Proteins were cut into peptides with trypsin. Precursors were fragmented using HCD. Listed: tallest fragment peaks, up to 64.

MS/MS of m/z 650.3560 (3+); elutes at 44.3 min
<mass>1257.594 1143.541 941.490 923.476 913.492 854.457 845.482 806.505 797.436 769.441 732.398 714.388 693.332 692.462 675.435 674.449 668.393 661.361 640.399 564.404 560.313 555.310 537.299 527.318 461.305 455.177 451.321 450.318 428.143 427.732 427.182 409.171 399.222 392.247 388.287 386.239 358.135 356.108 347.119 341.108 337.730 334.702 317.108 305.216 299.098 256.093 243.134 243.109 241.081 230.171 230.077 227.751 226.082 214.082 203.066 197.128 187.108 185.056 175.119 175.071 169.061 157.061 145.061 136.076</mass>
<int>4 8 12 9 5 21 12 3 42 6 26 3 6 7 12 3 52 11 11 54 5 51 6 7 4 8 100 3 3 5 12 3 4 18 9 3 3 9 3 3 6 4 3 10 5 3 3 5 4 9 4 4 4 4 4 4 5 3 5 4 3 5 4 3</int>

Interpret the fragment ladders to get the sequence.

The precursor appears at m/z 650.3560 with charge 3+; its neutral mass is 1948.046 Da.

y ions in order from the C-terminus, measured from water plus a proton (19.018):
y1 451.321: +432.303 = K(+304.21)
y2 564.404: +113.083 = L/I
y3 692.462: +128.058 = Q
y4 806.505: +114.043 = N
Spacing between the final y ion and MH+: 1142.55 = a gap (residues unknown)

b series, reading in from the N-terminus, initial value a proton (1.007):
b1 392.247: +391.240 = S with the terminal +304.21
b2 555.310: +163.063 = Y
b3 668.393: +113.083 = L/I
b4 797.436: +129.043 = E
b5 854.457: +57.021 = G
b6 941.490: +87.033 = S
b8 1143.541: +202.051 = a gap, perhaps D + S
b9 1257.594: +114.053 = N
Delta (MH+ - H2O - last b): 673.45 = a gap (residues unknown)

Partial sequence: [TMTpro]-SYLEGS{202.051}NQLK[TMTpro]. Read L as L or I.

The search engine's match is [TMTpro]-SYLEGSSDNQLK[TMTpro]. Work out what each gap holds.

Gap 202.051 -> SD (202.059)
The peptide's calculated mass is 1948.040 Da.

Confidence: 99%
Interpreted peaks: [(451.32, "y_1"), (564.40, "y_2"), (692.46, "y_3"), (806.51, "y_4"), (392.25, "b_1"), (555.31, "b_2"), (668.39, "b_3"), (797.44, "b_4"), (854.46, "b_5"), (941.49, "b_6"), (1143.54, "b_8"), (1257.59, "b_9"), (674.45, "y_3-H2O"), (675.44, "y_3-NH3"), (537.30, "b_2-H2O"), (923.48, "b_6-H2O"), (527.32, "a_2"), (640.40, "a_3"), (769.44, "a_4"), (913.49, "a_6"), (145.06, "int(GS)"), (157.06, "int(SS-H2O)"), (175.07, "int(SS)"), (185.06, "int(SD-H2O)"), (203.07, "int(SD)"), (230.08, "int(DN)"), (243.11, "int(NQ)"), (243.13, "int(LE)"), (299.10, "int(SDN-H2O)"), (317.11, "int(SDN)"), (347.12, "int(GSSD)"), (358.14, "int(DNQ)"), (136.08, "immonium Y"), (305.22, "cleaved tag")]